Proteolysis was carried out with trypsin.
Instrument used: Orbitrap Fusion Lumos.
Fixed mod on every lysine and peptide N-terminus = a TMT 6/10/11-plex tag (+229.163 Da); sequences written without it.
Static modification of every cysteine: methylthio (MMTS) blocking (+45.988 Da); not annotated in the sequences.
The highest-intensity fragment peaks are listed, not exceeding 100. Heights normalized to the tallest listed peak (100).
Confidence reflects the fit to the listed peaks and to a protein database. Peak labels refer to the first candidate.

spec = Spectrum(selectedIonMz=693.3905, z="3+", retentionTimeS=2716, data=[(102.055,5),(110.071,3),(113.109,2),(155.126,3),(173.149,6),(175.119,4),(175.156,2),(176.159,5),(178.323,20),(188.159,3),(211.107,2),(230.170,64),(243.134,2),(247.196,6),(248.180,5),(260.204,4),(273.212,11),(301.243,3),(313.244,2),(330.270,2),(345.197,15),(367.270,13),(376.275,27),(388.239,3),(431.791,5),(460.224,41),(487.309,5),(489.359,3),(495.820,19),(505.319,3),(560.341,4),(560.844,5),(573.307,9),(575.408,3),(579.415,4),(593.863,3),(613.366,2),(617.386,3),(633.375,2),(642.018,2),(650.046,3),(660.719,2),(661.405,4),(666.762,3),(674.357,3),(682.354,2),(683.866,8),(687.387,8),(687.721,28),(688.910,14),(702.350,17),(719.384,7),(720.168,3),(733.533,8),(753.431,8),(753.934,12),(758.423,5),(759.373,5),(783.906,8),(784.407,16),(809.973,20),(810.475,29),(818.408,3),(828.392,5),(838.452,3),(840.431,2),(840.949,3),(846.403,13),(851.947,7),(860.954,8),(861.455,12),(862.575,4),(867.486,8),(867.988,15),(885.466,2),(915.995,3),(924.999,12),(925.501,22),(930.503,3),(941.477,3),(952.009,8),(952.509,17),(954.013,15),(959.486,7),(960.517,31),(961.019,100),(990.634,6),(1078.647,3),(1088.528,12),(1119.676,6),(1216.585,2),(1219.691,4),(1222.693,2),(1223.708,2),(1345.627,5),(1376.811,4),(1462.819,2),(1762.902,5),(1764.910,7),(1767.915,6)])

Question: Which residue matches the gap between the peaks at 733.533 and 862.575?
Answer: The peaks are 129.042 apart, matching glutamate (E) with residue mass 129.043.

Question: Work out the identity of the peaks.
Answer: [(102.055, "immonium E"), (230.170, "cleaved tag"), (345.197, "b1"), (367.270, "y2^2"), (376.275, "y1"), (431.791, "y3^2"), (460.224, "b2"), (487.309, "y4-NH3^2"), (495.820, "y4^2"), (560.341, "y5^2"), (560.844, "y5^2 M+1"), (573.307, "b3"), (674.357, "a4"), (687.387, "p-H2O^3"), (687.721, "p-NH3^3"), (688.910, "y8^2"), (702.350, "b4"), (733.533, "y2"), (753.431, "y9^2"), (753.934, "y9^2 M+1"), (759.373, "b5"), (809.973, "y10^2"), (810.475, "y10^2 M+1"), (818.408, "a6"), (828.392, "b6-H2O"), (846.403, "b6"), (851.947, "b11^2"), (862.575, "y3"), (867.486, "y11^2"), (867.988, "y11^2 M+1"), (941.477, "b7-H2O"), (959.486, "b7"), (990.634, "y4"), (1088.528, "b8"), (1119.676, "y5"), (1216.585, "b9"), (1345.627, "b10"), (1376.811, "y8")]

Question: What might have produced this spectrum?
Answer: DDLEGSLEQEKK
Confidence in the match: almost certain
Not ruled out: nothing close

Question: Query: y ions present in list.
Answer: y1, y2, y3, y4, y5, y8, y9, y10 and y11.

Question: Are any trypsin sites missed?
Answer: Cleavage did not occur after K11; the total is 1.

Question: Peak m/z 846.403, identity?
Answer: Peak at m/z 846.403, assigned b6: the first 6 residues (DDLEGS), charge 1+.